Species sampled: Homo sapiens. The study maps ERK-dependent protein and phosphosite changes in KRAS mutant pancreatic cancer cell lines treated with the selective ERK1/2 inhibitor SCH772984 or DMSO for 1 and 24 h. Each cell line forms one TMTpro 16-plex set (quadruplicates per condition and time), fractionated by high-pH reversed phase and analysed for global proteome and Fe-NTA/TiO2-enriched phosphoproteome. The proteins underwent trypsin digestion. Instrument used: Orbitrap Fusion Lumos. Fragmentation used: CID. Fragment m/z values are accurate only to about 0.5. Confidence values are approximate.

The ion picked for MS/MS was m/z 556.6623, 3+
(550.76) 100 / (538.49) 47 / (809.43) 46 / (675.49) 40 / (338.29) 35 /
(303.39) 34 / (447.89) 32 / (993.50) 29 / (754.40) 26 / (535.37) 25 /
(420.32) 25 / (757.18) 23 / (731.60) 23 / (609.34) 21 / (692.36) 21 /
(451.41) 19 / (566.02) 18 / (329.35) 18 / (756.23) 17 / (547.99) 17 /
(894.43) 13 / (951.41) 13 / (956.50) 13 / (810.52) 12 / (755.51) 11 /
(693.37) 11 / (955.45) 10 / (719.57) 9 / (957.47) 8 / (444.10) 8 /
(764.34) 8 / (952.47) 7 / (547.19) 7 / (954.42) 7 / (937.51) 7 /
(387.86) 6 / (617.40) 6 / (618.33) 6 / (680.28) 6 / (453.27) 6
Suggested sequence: (tmtpro)-QLANYVHSK(tmtpro) (prob. 99%)
Mods: a TMTpro tag on the N-terminus and a TMTpro tag on K9; Chemical formula: C63[13C]14H124N16[15N]4O20; Precursor error: -0.1 ppm; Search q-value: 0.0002; Source protein: Alpha-galactosidase A (GLA, P06280); Taxon: Homo sapiens; Measured neutral mass: 1666.965 Da
Peaks accounted for:
(550.76) 100 (prec-H2O+++) / (538.49) 47 (y2) / (809.43) 46 (none) / (675.49) 40 (y3) / (338.29) 35 (y3++) /
(303.39) 34 (none) / (447.89) 32 (b5++) / (993.50) 29 (b6) / (754.40) 26 (none) / (535.37) 25 (none) /
(420.32) 25 (none) / (757.18) 23 (none) / (731.60) 23 (b4) / (609.34) 21 (b8++ or y8-H2O++) / (692.36) 21 (none) /
(451.41) 19 (y1) / (566.02) 18 (b7++) / (329.35) 18 (none) / (756.23) 17 (none) / (547.99) 17 (none) /
(894.43) 13 (b5) / (951.41) 13 (none) / (956.50) 13 (none) / (810.52) 12 (none) / (755.51) 11 (none) /
(693.37) 11 (none) / (955.45) 10 (none) / (719.57) 9 (none) / (957.47) 8 (none) / (444.10) 8 (none) /
(764.34) 8 (none) / (952.47) 7 (none) / (547.19) 7 (none) / (954.42) 7 (none) / (937.51) 7 (y5) /
(387.86) 6 (y4++) / (617.40) 6 (b3) / (618.33) 6 (none) / (680.28) 6 (none) / (453.27) 6 (none)